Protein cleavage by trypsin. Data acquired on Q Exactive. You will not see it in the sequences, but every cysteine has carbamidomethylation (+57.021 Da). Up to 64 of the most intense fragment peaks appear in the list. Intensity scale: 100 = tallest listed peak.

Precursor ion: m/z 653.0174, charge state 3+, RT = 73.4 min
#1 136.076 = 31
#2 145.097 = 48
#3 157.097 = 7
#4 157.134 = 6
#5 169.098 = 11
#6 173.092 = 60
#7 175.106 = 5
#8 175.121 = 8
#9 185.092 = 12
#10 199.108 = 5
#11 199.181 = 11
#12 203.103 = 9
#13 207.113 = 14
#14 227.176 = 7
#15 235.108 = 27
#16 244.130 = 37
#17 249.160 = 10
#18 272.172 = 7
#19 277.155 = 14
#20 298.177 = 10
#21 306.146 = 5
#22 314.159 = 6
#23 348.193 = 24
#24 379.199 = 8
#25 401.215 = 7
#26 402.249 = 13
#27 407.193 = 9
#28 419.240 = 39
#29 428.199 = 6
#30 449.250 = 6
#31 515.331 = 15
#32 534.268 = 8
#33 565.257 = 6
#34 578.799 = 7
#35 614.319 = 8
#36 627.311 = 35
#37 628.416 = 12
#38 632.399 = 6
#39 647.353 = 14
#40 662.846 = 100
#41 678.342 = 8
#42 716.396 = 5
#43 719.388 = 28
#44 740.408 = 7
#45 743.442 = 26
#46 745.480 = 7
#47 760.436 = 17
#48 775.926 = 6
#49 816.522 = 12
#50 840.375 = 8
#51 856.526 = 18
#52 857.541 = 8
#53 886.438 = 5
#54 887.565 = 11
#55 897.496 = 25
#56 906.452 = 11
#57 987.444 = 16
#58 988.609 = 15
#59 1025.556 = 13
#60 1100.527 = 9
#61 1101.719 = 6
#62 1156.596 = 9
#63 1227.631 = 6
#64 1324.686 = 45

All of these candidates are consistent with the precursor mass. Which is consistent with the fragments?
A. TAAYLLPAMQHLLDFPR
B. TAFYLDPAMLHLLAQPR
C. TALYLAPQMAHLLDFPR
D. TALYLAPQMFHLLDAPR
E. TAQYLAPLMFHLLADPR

The answer is A.

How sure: near certain
Interpreted peaks: 175.121 = y1, 272.172 = y2, 419.240 = y3, 534.268 = y4, 647.353 = y5, 760.436 = y6, 897.496 = y7, 449.250 = y7++, 1025.556 = y8, 1156.596 = y9, 578.799 = y9++, 1227.631 = y10, 614.319 = y10++, 1324.686 = y11, 662.846 = y11++, 719.388 = y12++, 775.926 = y13++, 173.092 = b2, 244.130 = b3, 407.193 = b4, 145.097 = a2, 379.199 = a4, 169.098 = internal PA, 199.181 = internal LL-CO, 207.113 = internal AY-CO, 227.176 = internal LL, 235.108 = internal AY, 249.160 = internal YL-CO, 277.155 = internal YL, 306.146 = internal AAY, 348.193 = internal AYL, 428.199 = internal PAMQ, 565.257 = internal PAMQH, 678.342 = internal PAMQHL, 136.076 = immonium Y
Looks chimeric with: SPPKGEEDFLLDLLINR (3+, m/z 652.69): 185.092 = b2, 402.249 = y3, 515.331 = y4, 628.416 = y5, 743.442 = y6, 840.375 = b8, 856.526 = y7, 987.444 = b9, 1100.527 = b10